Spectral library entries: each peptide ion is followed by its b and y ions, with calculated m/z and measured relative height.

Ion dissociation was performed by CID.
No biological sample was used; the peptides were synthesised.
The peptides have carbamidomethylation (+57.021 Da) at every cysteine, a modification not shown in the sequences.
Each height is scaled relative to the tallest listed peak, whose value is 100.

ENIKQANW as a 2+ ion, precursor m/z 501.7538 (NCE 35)
(205.10, 88%) y1+|(243.14, 8%) b4++|(244.09, 8%) b2+|(319.14, 39%) y2+
(342.69, 2%) b6++|(357.18, 10%) b3+|(380.21, 22%) y6++|(390.18, 8%) y3+
(399.71, 29%) b7++|(437.23, 8%) y7++|(485.27, 100%) b4+|(518.24, 10%) y4+
(613.33, 8%) b5+|(646.33, 41%) y5+|(684.37, 10%) b6+|(759.41, 75%) y6+
(798.41, 88%) b7+|(873.46, 4%) y7+

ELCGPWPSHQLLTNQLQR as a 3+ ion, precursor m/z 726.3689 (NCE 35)
(243.13, 2%) b2+|(303.18, 4%) y2+|(380.21, 3%) y6++|(403.16, 3%) b3+
(416.26, 6%) y3+|(436.75, 4%) y7++|(460.19, 2%) b4+|(532.73, 2%) b9++
(544.32, 5%) y4+|(625.85, 3%) y10++|(653.31, 8%) b11++|(658.36, 14%) y5+
(669.37, 3%) y11++|(709.85, 28%) b12++|(717.89, 100%) y12++|(743.32, 6%) b6+
(759.41, 31%) y6+|(760.37, 16%) b13++|(810.93, 2%) y13++|(817.39, 3%) b14++
(859.46, 30%) y14++|(872.49, 26%) y7+|(881.42, 2%) b15++|(887.97, 65%) y15++
(937.96, 1%) b16++|(967.99, 29%) y16++|(985.58, 3%) y8+|(1001.99, 4%) b17++
(1024.53, 2%) y17++|(1305.60, 1%) b11+

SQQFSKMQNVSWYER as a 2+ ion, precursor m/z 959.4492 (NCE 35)
(304.16, 3%) y2+|(344.16, 7%) b3+|(467.22, 20%) y3+|(491.22, 12%) b4+
(578.26, 7%) b5+|(606.78, 1%) y9++|(653.30, 26%) y4+|(670.82, 4%) y10++
(706.35, 6%) b6+|(714.34, 7%) y11++|(740.34, 79%) y5+|(787.87, 15%) y12++
(837.39, 23%) b7+|(839.40, 23%) y6+|(851.90, 23%) y13++|(915.93, 4%) y14++
(953.45, 23%) y7+|(965.45, 3%) b8+|(1079.49, 6%) b9+|(1081.51, 59%) y8+
(1178.56, 20%) b10+|(1212.55, 100%) y9+|(1265.59, 6%) b11+|(1340.64, 30%) y10+
(1427.67, 45%) y11+|(1451.67, 7%) b12+|(1574.74, 20%) y12+|(1614.74, 2%) b13+
(1702.80, 4%) y13+|(1743.78, 7%) b14+

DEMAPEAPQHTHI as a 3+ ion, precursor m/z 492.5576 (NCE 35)
(185.61, 2%) y3++|(245.08, 20%) b2+|(366.69, 3%) y6++|(376.12, 10%) b3+
(402.21, 9%) y7++|(447.15, 15%) b4+|(466.73, 1%) y8++|(507.27, 1%) y4+
(515.26, 100%) y9++|(550.78, 34%) y10++|(616.30, 70%) y11++|(672.79, 2%) b12++
(673.25, 3%) b6+|(732.38, 2%) y6+

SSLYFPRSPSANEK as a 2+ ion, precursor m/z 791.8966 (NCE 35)
(276.16, 2%) y2+|(288.16, 6%) b3+|(390.20, 9%) y3+|(451.22, 7%) b4+
(461.24, 3%) y4+|(493.26, 10%) y9++|(548.27, 2%) y5+|(566.79, 21%) y10++
(598.29, 5%) b5+|(645.32, 11%) y6+|(648.32, 23%) y11++|(695.34, 1%) b6+
(704.86, 26%) y12++|(718.84, 4%) b13++|(732.35, 7%) y7+|(748.38, 6%) y13++
(851.44, 9%) b7+|(888.45, 6%) y8+|(938.47, 12%) b8+|(985.51, 100%) y9+
(1122.56, 7%) b10+|(1132.57, 39%) y10+|(1193.59, 14%) b11+|(1295.64, 12%) y11+
(1307.64, 16%) b12+|(1408.72, 2%) y12+|(1436.68, 20%) b13+

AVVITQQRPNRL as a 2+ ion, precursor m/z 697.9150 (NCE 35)
(270.18, 30%) b3+|(383.27, 10%) b4+|(499.30, 70%) y4+|(612.37, 10%) b6+
(632.37, 100%) b11++|(896.53, 60%) b8+

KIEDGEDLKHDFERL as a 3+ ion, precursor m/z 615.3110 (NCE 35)
(242.19, 5%) b2+|(243.63, 2%) b4++|(288.20, 5%) y2+|(371.23, 3%) b3+
(408.70, 69%) y6++|(417.25, 4%) y3+|(472.75, 9%) y7++|(486.26, 15%) b4+
(514.77, 2%) b9++|(529.29, 93%) y8++|(543.28, 4%) b5+|(564.31, 24%) y4+
(583.30, 12%) b10++|(586.81, 14%) y9++|(640.81, 5%) b11++|(672.32, 4%) b6+
(679.34, 60%) y5+|(714.34, 2%) b12++|(737.35, 22%) y12++|(778.86, 6%) b13++
(787.35, 41%) b7+|(801.87, 94%) y13++|(816.40, 49%) y6+|(856.92, 23%) b14++
(858.42, 100%) y14++|(900.43, 15%) b8+|(944.49, 3%) y7+|(1028.53, 17%) b9+
(1057.58, 2%) y8+

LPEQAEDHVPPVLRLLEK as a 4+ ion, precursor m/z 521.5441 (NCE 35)
(211.14, 1%) b2+|(355.57, 4%) y9+++|(434.27, 6%) y11+++|(460.71, 18%) b8++
(468.25, 1%) b4+|(472.62, 14%) y12+++|(484.32, 6%) y8++|(502.32, 3%) y4+
(510.24, 9%) b9++|(515.63, 1%) y13+++|(532.84, 43%) y9++|(539.28, 4%) b5+
(582.38, 10%) y10++|(603.34, 1%) b16+++|(625.01, 25%) y16+++|(646.35, 3%) b17+++
(657.36, 100%) y17+++|(668.33, 4%) b6+|(708.42, 1%) y12++|(783.35, 3%) b7+
(808.46, 3%) y14++|(872.49, 1%) y15++|(920.41, 3%) b8+|(1019.48, 3%) b9+

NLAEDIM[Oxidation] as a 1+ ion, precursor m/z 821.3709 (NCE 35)
(279.14, 5%) y2+|(299.17, 6%) b3+|(394.16, 9%) y3+|(428.21, 8%) b4+
(523.21, 13%) y4+|(543.24, 29%) b5+|(594.24, 25%) y5+|(656.33, 100%) b6+
(707.33, 4%) y6+

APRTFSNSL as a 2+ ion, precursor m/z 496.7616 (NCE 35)
(169.10, 1%) b2+|(219.13, 32%) y2+|(325.20, 11%) b3+|(333.18, 4%) y3+
(387.70, 7%) b7++|(420.21, 8%) y4+|(426.25, 3%) b4+|(431.21, 100%) b8++
(461.24, 13%) y8++|(567.28, 2%) y5+|(573.31, 22%) b5+|(660.35, 20%) b6+
(668.33, 7%) y6+|(774.39, 50%) b7+|(824.43, 3%) y7+|(861.42, 23%) b8+

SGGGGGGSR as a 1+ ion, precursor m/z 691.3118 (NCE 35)
(259.10, 22%) b4+|(262.15, 16%) y2+|(316.13, 21%) b5+|(319.17, 22%) y3+
(373.15, 31%) b6+|(376.19, 53%) y4+|(430.17, 33%) b7+|(433.22, 38%) y5+
(490.24, 81%) y6+|(517.20, 38%) b8+|(547.26, 100%) y7+|(604.28, 43%) y8+